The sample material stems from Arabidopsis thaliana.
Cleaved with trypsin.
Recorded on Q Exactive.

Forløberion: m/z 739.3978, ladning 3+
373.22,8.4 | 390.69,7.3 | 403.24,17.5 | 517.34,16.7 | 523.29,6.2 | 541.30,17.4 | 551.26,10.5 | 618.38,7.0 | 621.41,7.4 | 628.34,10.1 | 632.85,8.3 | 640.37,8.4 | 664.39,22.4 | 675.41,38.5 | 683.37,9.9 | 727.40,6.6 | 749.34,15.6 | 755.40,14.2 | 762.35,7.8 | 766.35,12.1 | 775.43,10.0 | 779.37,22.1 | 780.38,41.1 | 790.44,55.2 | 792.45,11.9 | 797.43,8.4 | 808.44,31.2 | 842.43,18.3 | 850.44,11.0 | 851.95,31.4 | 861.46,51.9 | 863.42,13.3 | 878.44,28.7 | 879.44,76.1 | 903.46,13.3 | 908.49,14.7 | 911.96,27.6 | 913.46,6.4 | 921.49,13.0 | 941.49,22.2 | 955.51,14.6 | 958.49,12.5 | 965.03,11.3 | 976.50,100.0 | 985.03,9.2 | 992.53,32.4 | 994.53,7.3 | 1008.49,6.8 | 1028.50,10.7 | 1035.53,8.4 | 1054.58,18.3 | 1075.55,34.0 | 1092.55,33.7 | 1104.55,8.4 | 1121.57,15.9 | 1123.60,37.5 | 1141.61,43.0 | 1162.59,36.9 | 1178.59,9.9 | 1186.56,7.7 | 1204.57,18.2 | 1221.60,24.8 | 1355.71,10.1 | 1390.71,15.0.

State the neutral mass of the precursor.
Computed: 2215.172 Da. Method: (m/z − 1.00728) × 3.

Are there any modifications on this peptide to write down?
No, there is none to report.

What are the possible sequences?
* TGEILSPKDISVDADGTSLAVK: 0.99

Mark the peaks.
976.50 y10
790.44 y8
861.46 y9
1141.61 b11
675.41 y7
1123.60 b11-H2O
1162.59 y12
1075.55 y11
851.95 y17++
808.44 y16++
941.49 b9
1054.58 b10
541.30 int. PKDIS
517.34 y5
1390.71 y14
908.49 y18++
958.49 y10-H2O
965.03 y19++
1355.71 b13
1035.53 b21++
640.37 int. PKDISV
618.38 y6